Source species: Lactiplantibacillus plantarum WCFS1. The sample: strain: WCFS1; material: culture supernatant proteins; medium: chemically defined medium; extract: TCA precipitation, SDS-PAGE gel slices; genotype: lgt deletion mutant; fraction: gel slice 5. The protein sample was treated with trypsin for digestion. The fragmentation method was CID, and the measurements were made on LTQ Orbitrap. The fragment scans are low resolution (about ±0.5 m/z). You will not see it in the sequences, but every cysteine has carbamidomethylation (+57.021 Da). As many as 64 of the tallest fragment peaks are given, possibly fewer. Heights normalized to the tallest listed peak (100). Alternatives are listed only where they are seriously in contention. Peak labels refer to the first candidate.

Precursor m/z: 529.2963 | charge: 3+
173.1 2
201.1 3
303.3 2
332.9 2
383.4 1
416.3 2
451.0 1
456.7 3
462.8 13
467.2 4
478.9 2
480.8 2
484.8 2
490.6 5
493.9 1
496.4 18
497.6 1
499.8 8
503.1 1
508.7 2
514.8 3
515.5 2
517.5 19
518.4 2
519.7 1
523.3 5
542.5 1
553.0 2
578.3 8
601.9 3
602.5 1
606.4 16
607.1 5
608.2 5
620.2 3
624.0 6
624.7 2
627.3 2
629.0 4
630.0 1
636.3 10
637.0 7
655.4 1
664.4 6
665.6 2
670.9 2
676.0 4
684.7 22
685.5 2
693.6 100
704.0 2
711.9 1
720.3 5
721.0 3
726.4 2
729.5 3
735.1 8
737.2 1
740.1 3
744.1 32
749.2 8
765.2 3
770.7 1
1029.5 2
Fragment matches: a2 at 173.1 | b2 at 201.1 | y5(2+) at 332.9 | y12(3+) at 462.8 | y13(3+) at 496.4 | y8(2+) at 515.5 | y4 at 517.5 | y4+i at 518.4 | y11(2+) at 636.3 | y5 at 664.4 | y5+i at 665.6 | y12-H2O(2+) or y12-NH3(2+) at 684.7 | y12(2+) at 693.6 | b13(2+) at 720.3 | y13(2+) at 744.1
First choice: VTNGGKTYTFTLRK - 0.99
Mods: none; Molecular formula: C71H116N20O21; Error: +2.9 ppm; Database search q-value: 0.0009; Species: Lactiplantibacillus plantarum; Residues the ladder does not order: G4-K6, T7-T9, T11-R13